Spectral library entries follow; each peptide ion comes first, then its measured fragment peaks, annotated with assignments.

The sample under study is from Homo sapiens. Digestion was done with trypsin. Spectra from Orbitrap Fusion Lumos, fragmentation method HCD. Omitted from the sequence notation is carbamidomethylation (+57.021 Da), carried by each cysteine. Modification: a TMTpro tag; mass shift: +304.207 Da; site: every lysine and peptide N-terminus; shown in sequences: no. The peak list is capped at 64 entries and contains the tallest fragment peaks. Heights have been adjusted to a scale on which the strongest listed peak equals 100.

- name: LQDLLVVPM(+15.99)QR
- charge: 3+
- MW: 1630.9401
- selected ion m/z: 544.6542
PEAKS
661.384(100) <b3>; 178.407(66); 774.468(64) <b4>
547.265(46) <y4>; 483.267(42) <y4-CH4SO>; 887.552(33) <b5>
681.404(32) <y6-CH4SO>; 745.402(24) <y6>; 646.334(22) <y5>
582.336(20) <y5-CH4SO>; 418.299(18) <b1>; 794.487(15) <y7-CH4SO>
274.136(14) <y4^2+>; 546.357(9) <b2>; 331.196(7)
858.485(7) <y7>; 178.413(7); 305.214(7) <cleaved tag>
451.320(6); 466.241(6); 986.619(6) <b6>
530.239(5) <y4-NH3>; 660.381(5); 175.119(4) <y1>
273.682(4); 387.738(4); 242.137(4) <y4-CH4SO^2+>
456.244(4); 746.473(4) <a4>; 171.149(4)
185.165(4) <internal-LV-CO>; 120.081(3); 303.177(3) <y2>
244.093(3) <internal-QD>; 435.324(3); 230.170(2)
564.404(2); 576.332(2); 533.326(2)
213.159(2) <internal-LV>; 286.151(2) <y2-NH3>; 701.487(2)
390.303(2) <a1>; 323.225(2); 201.123(2)
859.557(2) <a5>; 178.401(2); 886.547(2)
195.655(2); 555.314(2); 444.279(2)
565.310(2); 110.071(2); 309.156(2)
227.066(2); 630.452(1); 450.212(1) <y3>
386.215(1) <y3-CH4SO>; 929.297(1); 404.283(1)
644.358(1) <b3-NH3>; 386.179(1); 654.379(1)
373.740(1)
Reliability: 0.99

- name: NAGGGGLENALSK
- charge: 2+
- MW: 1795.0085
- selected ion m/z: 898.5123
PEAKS
1635.881(100); 1640.897(98); 1634.883(79)
178.410(79); 538.352(71) <y2>; 1639.892(70)
890.000(57) <precursor-NH3^2+>; 1145.588(56) <b10>; 1638.890(47)
1258.672(46) <b11>; 451.320(42) <y1>; 419.258(40) <b1>
960.508(36) <b8>; 1074.550(36) <b9>; 1306.729(33) <y11>
651.437(30) <y3>; 836.517(29) <y5>; 490.295(29) <b2>
831.465(28) <b7>; 230.170(26); 889.507(26) <precursor-H2O^2+>
1377.767(26) <y12>; 1345.704(24) <b12>; 722.474(21) <y4>
305.214(19) <cleaved tag>; 965.559(19) <y6>; 1566.852(18)
718.381(18) <b6>; 1618.857(17); 547.316(17) <b3>
1623.876(16); 1633.890(16); 178.403(16)
1617.860(16); 1491.808(15); 1192.686(13) <y9>
1622.875(13); 604.338(12) <b4>; 1249.708(12) <y10>
462.300(11) <a2>; 661.360(11) <b5>; 1135.664(11) <y8>
233.180(10); 1621.874(10); 803.471(10) <a7>
1363.716(10); 1563.847(9); 388.288(9)
1078.645(9) <y7>; 1117.592(8) <a10>; 1241.646(8) <b11-NH3>
573.298(7); 1616.870(6); 232.177(6)
391.263(6) <a1>; 1327.691(6) <b12-H2O>; 178.400(5)
1230.679(5) <a11>; 880.995(4); 1485.783(4)
1605.857(4); 1046.558(4) <a9>; 932.515(4) <a8>
1474.778(4)
Reliability: 0.99